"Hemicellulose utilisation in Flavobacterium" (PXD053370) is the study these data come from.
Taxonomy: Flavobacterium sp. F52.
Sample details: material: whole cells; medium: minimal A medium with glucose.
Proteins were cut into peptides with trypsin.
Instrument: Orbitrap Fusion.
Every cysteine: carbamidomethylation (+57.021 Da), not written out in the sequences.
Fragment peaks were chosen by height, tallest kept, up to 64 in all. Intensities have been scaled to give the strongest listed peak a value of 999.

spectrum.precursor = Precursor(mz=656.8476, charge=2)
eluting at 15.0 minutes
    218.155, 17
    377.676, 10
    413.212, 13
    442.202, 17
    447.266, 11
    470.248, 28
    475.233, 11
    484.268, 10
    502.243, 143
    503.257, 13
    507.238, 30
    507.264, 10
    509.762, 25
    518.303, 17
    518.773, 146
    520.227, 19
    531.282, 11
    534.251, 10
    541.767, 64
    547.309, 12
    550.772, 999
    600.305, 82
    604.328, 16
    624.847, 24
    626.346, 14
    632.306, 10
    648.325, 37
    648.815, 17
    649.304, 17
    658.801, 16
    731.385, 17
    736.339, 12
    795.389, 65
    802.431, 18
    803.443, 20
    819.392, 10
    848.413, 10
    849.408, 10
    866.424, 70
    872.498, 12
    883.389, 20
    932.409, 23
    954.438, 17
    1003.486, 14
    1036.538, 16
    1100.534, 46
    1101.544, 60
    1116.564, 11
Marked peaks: 547.309: y5; 795.389: y7 +TM(ox); 866.424: y8 +A; 1003.486: y9 +H; 502.243: y9^2+; 1100.534: y10 +P; 550.772: y10^2+; 600.305: y11^2+ +V; 447.266: b4; 518.303: b5 +A; 731.385: y7-CH4SO; 802.431: y8-CH4SO; 848.413: y8-H2O; 849.408: y8-NH3; 470.248: y9-CH4SO^2+; 1036.538: y10-CH4SO; 518.773: y10-CH4SO^2+; 541.767: y10-H2O^2+; 624.847: precursor-CH4SO^2+; 648.325: precursor-NH3^2+; 1101.544: y10 iso1
Likeliest peptide: IVPHATM(ox)SIEAK - medium / LVPHATM(ox)SIEAK - very low
Precursor neutral mass: 1311.681 Da